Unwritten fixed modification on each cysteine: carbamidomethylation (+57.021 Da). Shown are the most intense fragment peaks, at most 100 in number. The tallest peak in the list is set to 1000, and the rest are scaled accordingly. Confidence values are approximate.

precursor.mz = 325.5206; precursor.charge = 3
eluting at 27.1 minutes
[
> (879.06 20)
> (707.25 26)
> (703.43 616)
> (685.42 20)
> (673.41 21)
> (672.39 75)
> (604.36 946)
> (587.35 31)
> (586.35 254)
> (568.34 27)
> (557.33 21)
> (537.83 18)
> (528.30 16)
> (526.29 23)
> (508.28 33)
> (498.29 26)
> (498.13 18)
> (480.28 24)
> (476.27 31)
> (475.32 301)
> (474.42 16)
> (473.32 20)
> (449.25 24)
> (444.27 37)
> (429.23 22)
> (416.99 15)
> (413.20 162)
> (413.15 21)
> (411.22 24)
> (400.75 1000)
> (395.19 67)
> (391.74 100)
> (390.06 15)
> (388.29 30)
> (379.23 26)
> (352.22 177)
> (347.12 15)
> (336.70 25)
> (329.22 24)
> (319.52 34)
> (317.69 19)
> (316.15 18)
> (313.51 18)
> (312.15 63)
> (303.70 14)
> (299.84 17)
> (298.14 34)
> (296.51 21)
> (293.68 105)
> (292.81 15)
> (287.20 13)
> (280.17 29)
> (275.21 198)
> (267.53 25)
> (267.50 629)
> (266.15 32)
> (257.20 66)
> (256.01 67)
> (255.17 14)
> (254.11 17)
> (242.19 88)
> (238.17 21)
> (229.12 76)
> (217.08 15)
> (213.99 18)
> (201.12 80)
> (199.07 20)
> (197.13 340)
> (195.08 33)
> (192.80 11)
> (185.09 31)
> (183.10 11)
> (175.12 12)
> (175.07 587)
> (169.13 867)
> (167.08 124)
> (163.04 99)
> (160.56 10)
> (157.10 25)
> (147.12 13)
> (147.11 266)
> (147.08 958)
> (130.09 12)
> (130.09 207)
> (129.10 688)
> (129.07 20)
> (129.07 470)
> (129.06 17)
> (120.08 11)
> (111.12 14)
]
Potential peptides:
  SSPVESLKK (confident, 99%)
Elemental formula: C42H75N11O15
Calculated monoisotopic mass: 973.5444 Da
Share of listed intensity explained: 84%
Bonds covered: 8 of 8
Protein match: Eukaryotic translation initiation factor 4E transporter (EIF4ENIF1, Q9NRA8)
Measured neutral mass: 973.540 Da
Order not shown by the fragments: none
Peak assignments: 147.11 y1, 275.21 y2, 388.29 y3, 475.32 y4, 238.17 y4++, 604.36 y5, 703.43 y6, 352.22 y6++, 400.75 y7++, 267.50 y7+++, 444.27 y8++, 296.51 y8+++, 175.07 b2, 129.10 y1-H2O, 130.09 y1-NH3, 257.20 y2-H2O, 586.35 y5-H2O, 293.68 y5-H2O++, 685.42 y6-H2O, 391.74 y7-H2O++, 254.11 b3-H2O, 147.08 a2, 319.52 p-H2O+++, 157.10 int(SP-CO), 167.08 int(SP-H2O), 169.13 int(PV-CO), 185.09 int(SP), 197.13 int(PV), 199.07 int(ES-H2O), 201.12 int(SL), 217.08 int(ES), 229.12 int(VE), 242.19 int(LK), 298.14 int(VES-H2O), 316.15 int(VES), 329.22 int(SLK), 413.20 int(SPVE), 429.23 int(VESL)

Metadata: Organism of origin: Homo sapiens. Cleaved with trypsin. Fragmented by HCD.